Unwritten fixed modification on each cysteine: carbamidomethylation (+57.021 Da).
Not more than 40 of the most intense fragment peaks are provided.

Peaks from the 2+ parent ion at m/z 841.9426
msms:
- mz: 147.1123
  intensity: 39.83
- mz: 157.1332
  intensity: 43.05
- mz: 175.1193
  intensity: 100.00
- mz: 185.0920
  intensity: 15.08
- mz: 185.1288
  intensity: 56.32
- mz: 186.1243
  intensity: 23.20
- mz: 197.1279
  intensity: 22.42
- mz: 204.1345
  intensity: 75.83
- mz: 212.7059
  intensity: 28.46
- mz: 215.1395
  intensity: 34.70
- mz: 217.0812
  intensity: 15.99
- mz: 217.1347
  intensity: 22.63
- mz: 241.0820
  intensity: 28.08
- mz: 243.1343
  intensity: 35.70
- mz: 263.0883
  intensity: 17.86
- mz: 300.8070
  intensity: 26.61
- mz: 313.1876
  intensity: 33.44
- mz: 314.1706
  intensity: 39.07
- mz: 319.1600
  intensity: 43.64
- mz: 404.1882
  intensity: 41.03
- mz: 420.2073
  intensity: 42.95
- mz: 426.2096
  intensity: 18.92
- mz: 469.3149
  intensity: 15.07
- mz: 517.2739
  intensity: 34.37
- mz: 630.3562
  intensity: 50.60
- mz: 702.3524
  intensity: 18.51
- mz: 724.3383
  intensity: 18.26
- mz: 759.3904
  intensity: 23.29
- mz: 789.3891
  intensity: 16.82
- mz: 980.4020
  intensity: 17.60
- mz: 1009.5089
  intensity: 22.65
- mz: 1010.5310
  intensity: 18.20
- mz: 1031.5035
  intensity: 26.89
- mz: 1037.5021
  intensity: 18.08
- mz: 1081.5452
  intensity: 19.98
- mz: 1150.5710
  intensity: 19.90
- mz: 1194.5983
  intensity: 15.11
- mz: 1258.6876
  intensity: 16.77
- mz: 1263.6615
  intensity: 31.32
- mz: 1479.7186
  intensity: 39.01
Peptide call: GRPDLYSFTLITN(deam)GK
Est. probability: 99%
PTMs: deamidation on N13; Elemental formula: C76H119N19O24; Error: +1.8 ppm; Share of listed intensity explained: 33%; Cleavages seen: 9 of 14; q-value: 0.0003; From protein: Cytochrome P450 1A2 (Cyp1a2, P04799); Position in protein: 106-120; Residues the ladder does not order: G1-D4, L5-Y6, F8-T9
Fragment matches:
  204.1345 y2
  319.1600 y3
  420.2073 y4
  147.1123 y1
  1479.7186 b13
  1263.6615 b11
  186.1243 y2-H2O
  1009.5089 a9
  1150.5710 b10
  426.2096 b4
  702.3524 b6
  1037.5021 b9
  789.3891 b7

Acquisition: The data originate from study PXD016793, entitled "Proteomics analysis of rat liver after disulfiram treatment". Taxonomy: Rattus norvegicus. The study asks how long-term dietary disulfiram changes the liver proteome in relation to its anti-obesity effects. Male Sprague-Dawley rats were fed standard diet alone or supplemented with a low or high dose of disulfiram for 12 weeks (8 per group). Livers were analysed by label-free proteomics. The proteins underwent trypsin digestion. Fragmentation was carried out by HCD, with Q Exactive as the instrument.